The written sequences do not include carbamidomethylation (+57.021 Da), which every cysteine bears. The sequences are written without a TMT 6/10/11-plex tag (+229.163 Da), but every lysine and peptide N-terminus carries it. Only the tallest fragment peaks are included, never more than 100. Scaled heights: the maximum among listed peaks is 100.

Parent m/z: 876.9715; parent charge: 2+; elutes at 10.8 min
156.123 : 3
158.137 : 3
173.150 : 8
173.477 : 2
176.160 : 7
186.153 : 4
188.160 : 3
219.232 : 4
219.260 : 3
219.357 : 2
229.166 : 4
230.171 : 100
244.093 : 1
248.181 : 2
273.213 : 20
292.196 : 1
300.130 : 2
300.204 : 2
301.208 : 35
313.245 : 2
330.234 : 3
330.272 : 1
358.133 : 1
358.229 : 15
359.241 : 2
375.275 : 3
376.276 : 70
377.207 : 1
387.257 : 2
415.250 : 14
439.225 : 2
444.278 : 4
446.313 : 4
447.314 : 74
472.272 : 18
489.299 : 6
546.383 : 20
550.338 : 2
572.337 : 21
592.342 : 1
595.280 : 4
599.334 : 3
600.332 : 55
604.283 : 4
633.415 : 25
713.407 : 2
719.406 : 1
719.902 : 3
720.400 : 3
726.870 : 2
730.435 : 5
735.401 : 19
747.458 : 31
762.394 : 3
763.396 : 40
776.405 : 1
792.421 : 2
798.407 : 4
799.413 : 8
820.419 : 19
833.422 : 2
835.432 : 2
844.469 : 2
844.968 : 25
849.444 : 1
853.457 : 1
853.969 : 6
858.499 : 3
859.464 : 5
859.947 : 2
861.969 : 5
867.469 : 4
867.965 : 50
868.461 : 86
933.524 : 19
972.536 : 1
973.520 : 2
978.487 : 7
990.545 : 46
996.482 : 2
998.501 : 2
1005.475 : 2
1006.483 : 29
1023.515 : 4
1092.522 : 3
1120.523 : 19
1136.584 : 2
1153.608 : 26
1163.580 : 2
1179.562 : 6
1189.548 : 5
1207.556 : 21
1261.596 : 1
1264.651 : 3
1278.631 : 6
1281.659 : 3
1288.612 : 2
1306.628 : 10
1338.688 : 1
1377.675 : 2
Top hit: AGGGQYGGENSVAK
Estimated confidence: 0.99
Next best: none
Mods: only the fixed ones; Elemental formula: C69[13C]8H123N19[15N]2O25; Calculated monoisotopic mass: 1751.9208 Da; Intensity explained: 84%; Backbone bonds with an ion: 12 of 13; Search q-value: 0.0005; Source protein: Uncharacterized protein (CHLRE_13g577352v5, A0A2K3D081); Residues: 1422-1435; Taxon: Chlamydomonas reinhardtii
Annotation:
230.171: cleaved tag
244.093: internal EN
273.213: a1
300.130: internal GGGQ
301.208: b1
330.234: a2
358.229: b2
376.276: y1
387.257: a3
415.250: b3
444.278: a4
447.314: y2
472.272: b4
546.383: y3
572.337: a5
600.332: b5
633.415: y4
726.870: y13^2
730.435: y5-NH3
735.401: a6
747.458: y5
763.396: b6
792.421: a7
820.419: b7
867.965: prec-H2O^2
868.461: prec-NH3^2
933.524: y7
972.536: y8-H2O
973.520: y8-NH3
978.487: a9
990.545: y8
1006.483: b9
1092.522: a10
1120.523: b10
1136.584: y9-NH3
1153.608: y9
1179.562: a11
1189.548: b11-H2O
1207.556: b11
1264.651: y10-NH3
1278.631: a12
1281.659: y10
1288.612: b12-H2O
1306.628: b12
1338.688: y11
1377.675: b13

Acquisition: Sample species: Chlamydomonas reinhardtii. Experimental condition: material: extracellular vesicles from culture medium. The proteins had been digested by trypsin. Spectra were acquired by HCD fragmentation; the instrument was Orbitrap Fusion.